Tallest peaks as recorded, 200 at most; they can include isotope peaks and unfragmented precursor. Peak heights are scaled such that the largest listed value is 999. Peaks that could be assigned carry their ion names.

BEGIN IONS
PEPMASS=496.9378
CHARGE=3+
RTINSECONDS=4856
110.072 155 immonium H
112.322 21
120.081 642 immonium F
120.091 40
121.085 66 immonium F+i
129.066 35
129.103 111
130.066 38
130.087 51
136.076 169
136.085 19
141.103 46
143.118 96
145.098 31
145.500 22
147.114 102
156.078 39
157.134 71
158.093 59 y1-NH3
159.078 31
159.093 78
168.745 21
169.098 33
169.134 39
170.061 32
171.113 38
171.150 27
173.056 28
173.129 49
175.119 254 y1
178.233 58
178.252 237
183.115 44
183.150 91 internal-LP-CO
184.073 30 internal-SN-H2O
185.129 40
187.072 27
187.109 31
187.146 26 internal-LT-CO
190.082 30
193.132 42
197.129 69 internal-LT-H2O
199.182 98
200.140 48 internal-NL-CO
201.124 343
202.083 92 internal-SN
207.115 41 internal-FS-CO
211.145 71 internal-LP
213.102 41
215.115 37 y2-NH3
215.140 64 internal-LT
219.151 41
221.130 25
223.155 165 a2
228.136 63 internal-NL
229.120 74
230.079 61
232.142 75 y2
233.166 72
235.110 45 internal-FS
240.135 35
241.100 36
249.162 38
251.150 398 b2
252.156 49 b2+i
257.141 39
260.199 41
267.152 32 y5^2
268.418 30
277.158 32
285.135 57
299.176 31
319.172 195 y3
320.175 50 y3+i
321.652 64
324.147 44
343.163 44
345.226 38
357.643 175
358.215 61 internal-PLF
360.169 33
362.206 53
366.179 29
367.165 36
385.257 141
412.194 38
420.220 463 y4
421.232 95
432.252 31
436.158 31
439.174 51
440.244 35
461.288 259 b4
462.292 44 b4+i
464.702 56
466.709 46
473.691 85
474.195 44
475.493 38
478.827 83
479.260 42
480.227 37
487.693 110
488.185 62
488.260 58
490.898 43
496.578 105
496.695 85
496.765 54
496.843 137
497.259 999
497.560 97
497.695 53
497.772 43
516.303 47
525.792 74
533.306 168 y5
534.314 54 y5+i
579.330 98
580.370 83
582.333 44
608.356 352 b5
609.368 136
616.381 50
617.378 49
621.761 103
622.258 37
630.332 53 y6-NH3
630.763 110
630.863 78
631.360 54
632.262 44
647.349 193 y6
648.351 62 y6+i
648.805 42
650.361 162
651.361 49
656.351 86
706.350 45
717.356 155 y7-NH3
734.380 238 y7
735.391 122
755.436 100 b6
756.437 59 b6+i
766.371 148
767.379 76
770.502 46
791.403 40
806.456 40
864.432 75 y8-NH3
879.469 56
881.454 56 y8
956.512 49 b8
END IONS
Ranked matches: {"HLPLFFSNLTSGR": "99%"}
Modified residues: none
Elemental formula: C69H105N19O18
Calculated mass: 1487.7885 Da
Bonds covered: 10 of 12
Measured neutral mass: 1487.792 Da
Stretches of unproven order: H1-L2, P3-L4

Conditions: Derived from Moorella thermoacetica ATCC 39073. The digest was prepared with trypsin. Fragmentation by HCD; spectra measured on Orbitrap Fusion Lumos.